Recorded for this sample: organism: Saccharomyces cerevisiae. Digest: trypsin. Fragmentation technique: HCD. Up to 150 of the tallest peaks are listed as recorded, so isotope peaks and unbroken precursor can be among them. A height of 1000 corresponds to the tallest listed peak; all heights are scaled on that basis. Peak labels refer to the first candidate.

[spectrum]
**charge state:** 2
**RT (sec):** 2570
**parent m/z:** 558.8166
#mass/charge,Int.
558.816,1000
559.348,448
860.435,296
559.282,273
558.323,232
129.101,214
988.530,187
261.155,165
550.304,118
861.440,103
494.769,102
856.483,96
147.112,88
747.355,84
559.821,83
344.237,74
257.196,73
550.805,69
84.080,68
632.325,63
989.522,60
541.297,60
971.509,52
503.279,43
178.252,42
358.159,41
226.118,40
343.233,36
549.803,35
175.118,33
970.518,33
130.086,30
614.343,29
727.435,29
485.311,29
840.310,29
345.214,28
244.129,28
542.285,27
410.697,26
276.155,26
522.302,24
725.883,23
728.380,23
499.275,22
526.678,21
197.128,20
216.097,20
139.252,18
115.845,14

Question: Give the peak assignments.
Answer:
y1	147.112
y2	261.155
y4	503.279
y5	632.325
y6	747.355
y7	860.435
y8	988.530
y8^2+	494.769
b2	257.196
b4	485.311
b5	614.343
b6	727.435
b7	856.483
b8	970.518
y1-18	129.101
y1-17	130.086
y2-17	244.129
y8-17	971.509
prec-18^2+	549.803
prec-17^2+	550.304
prec^2+	558.816
internal LDE	358.159
immonium K-17	84.080
prec-17^2+ isotope	550.805
y7 isotope	861.440

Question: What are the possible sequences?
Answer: KKLDELENK 99%

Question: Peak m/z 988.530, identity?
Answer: The signal at m/z 988.530 corresponds to y8, namely the last 8 residues (KLDELENK), charge 1+.